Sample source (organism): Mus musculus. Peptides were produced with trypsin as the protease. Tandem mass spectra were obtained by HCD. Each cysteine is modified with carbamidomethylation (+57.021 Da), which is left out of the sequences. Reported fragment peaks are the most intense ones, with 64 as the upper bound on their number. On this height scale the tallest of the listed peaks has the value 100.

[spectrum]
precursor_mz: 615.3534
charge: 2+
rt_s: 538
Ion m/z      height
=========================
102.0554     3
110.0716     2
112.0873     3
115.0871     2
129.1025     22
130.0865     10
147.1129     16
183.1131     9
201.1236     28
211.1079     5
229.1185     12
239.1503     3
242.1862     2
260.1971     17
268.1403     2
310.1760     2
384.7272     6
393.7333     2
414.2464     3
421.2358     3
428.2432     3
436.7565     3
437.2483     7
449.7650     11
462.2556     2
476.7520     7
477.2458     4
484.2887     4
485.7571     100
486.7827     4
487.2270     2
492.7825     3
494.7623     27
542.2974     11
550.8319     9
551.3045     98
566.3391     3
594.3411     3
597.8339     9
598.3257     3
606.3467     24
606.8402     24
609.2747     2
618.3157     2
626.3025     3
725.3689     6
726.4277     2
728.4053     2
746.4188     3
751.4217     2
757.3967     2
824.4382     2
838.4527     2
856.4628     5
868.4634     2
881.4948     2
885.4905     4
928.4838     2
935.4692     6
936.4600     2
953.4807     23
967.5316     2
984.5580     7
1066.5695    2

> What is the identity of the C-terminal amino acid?
Lysine [K].

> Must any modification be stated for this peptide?
No.

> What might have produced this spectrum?
EVVRQRSDLK
Confidence: high

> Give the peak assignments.
b8++ = 485.7571 | a2+ = 201.1236 | precursor-NH3++ = 606.8402 | precursor-H2O++ = 606.3467 | b8-NH3+ = 953.4807 | y1-H2O+ = 129.1025 | y2+ = 260.1971 | y1+ = 147.1129 | b2+ = 229.1185 | b9++ = 542.2974 | y1-NH3+ = 130.0865 | y9++ = 550.8319 | y8-NH3+ = 984.5580 | b8-H2O++ = 476.7520 | b6++ = 384.7272 | b2-H2O+ = 211.1079 | y7-NH3+ = 885.4905 | b4+ = 484.2887 | b8-NH3++ = 477.2458 | y6+ = 746.4188 | y8-NH3++ = 492.7825 | a1+ = 102.0554 | b7++ = 428.2432 | b5-H2O+ = 594.3411 | Imm-R-NH3 = 112.0873 | y4+ = 462.2556 | b3-H2O+ = 310.1760 | b9-NH3+ = 1066.5695 | internal QRSD = 487.2270 | b7-NH3+ = 838.4527 | y2-H2O+ = 242.1862 | b6-NH3+ = 751.4217 | y6-H2O+ = 728.4053

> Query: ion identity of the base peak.
Peak at m/z 485.7571, assigned b8++: the first 8 residues (EVVRQRSD), charge 2+.

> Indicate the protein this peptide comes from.
ATP-dependent RNA helicase DHX15 (Dhx15, O35286), residues 278 to 287.